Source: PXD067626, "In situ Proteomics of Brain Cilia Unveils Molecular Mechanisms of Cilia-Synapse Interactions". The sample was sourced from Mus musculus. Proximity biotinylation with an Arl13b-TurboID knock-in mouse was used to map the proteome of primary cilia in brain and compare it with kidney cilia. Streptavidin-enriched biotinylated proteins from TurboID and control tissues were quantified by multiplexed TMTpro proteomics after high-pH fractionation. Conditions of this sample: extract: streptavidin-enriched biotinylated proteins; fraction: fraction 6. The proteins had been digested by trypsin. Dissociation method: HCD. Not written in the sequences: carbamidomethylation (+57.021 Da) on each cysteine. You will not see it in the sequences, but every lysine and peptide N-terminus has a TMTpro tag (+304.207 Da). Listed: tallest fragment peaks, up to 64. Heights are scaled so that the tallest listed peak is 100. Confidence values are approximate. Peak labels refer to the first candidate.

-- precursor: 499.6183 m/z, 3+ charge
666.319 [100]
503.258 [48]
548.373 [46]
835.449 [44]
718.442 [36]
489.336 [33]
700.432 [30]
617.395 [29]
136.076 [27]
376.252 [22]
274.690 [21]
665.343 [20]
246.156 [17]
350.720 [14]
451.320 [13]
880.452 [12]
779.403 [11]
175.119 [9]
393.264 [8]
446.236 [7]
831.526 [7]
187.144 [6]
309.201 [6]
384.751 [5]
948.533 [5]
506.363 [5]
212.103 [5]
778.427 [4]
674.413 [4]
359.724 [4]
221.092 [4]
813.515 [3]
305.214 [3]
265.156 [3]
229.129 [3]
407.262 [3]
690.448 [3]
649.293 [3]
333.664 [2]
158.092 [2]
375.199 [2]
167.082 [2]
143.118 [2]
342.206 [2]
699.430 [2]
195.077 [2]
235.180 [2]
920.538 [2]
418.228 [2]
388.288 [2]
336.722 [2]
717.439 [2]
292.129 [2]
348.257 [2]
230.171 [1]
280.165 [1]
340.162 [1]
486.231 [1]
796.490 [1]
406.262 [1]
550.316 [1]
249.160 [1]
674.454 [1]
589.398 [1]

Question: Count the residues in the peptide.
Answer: A total of 11 residues.

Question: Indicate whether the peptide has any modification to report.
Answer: No, there is none to report.

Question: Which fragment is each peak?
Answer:
ion	m/z
y1 +R	175.12
y2 +A	246.16
y3 +E	375.20
y4 +A	446.24
y5 +G	503.26
y6 +Y	666.32
y6 2+	333.66
y7 +I	779.40
y8 +T	880.45
b1 +A	376.25
b2 +L	489.34
b3 +Q	617.40
b4 +T	718.44
b5 +I	831.53
y1-NH3	158.09
y2-NH3	229.13
y5-NH3	486.23
y6-NH3	649.29
b4-H2O	700.43
b5-H2O	813.52
a1	348.26
a3	589.40
a4	690.45
internal YG	221.09
internal YGA	292.13
imm(Y)	136.08
cleaved tag	305.21

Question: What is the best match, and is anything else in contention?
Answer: ALQTIYGAEAR - high

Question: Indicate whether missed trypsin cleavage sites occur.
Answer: It has none.

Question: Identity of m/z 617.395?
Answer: That's b3 at m/z 617.395, in other words the first 3 residues (ALQ), charge 1+.